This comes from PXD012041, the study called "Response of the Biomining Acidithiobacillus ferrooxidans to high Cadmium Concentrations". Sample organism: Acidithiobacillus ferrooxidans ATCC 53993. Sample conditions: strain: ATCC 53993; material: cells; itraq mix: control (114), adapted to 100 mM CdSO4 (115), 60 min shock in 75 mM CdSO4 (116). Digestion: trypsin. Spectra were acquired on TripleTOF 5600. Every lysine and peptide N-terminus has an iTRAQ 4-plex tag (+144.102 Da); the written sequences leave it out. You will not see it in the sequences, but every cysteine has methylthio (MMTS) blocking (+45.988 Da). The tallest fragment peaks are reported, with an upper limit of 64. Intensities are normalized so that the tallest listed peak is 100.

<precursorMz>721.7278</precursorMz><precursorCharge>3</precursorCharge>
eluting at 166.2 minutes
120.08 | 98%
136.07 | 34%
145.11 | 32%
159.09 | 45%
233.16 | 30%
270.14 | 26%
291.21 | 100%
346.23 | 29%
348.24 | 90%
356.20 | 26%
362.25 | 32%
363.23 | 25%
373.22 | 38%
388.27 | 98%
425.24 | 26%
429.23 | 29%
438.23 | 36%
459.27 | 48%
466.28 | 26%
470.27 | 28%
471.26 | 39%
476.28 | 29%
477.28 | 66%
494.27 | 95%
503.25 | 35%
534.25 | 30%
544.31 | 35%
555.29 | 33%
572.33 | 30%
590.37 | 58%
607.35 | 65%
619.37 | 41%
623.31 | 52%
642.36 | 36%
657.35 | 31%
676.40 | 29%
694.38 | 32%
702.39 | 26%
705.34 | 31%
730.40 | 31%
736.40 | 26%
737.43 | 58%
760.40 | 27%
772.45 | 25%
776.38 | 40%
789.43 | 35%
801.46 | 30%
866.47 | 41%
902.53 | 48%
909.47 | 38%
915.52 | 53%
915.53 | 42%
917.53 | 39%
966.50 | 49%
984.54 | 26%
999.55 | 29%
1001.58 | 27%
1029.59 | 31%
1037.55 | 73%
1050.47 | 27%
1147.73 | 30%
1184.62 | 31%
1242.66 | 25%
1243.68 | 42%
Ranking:
#1 VSYISTGGGAFLEFLEGK [very strong, 99%]
Molecular formula: C95[13C]6H155N21[15N]2O29; Calculated mass: 2162.1503 Da; Share of listed intensity explained: 40%; Backbone bonds with an ion: 13 of 17; Protein: Phosphoglycerate kinase (pgk, B5ERJ0); Protein positions: 367-384; Organism: Acidithiobacillus ferrooxidans; Precursor neutral mass: 2162.162 Da; Residues whose order the peaks leave open: V1-Y3, T6-G8
Marked peaks: y1 (291.21), Imm-F (120.08), b3 (494.27), y2 (348.24), b10 (1037.55), y3 (477.28), b4 (607.35), y4 (590.37), y5 (737.43), b9 (966.50), y3-H2O (459.27), y6 (866.47), b8 (909.47), Imm-Y (136.07), cleaved tag (145.11), b5 (694.38), b11 (1184.62), a3 (466.28)